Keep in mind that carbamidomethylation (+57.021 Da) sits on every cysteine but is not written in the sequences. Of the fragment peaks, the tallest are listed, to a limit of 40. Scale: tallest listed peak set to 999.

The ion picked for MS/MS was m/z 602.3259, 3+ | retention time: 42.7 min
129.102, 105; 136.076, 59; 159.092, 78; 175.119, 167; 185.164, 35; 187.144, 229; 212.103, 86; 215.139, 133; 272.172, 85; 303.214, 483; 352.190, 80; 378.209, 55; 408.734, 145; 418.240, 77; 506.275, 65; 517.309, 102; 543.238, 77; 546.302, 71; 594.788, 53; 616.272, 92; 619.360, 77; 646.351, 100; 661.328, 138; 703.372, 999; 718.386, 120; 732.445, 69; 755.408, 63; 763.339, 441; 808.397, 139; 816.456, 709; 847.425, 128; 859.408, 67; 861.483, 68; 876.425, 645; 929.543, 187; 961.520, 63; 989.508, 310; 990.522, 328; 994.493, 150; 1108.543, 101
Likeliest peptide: KDEGWFLILGEVDKR, 0.99
Formula: C83H129N21O24; Theoretical neutral mass: 1803.9519 Da; Backbone bonds with an ion: 10 of 14; Species: Homo sapiens; Observed mass: 1803.956 Da; Residues whose order the peaks leave open: K1-W5
Peaks accounted for: y1 at 175.12, y2 at 303.21, y3 at 418.24, y4 at 517.31, y5 at 646.35, y6 at 703.37, y6++ at 352.19, y7 at 816.46, y7++ at 408.73, y8 at 929.54, b5 at 616.27, b6 at 763.34, b7 at 876.43, b8 at 989.51, a8 at 961.52, imm(W) at 159.09

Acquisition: organism=Homo sapiens. Sample details: run type: fraction series; strain: Hep3B; material: cells; health: hepatocellular carcinoma; method: Q Exactive, data-dependent LC-MS/MS; fraction: fraction 11. Fragmentation was done with HCD.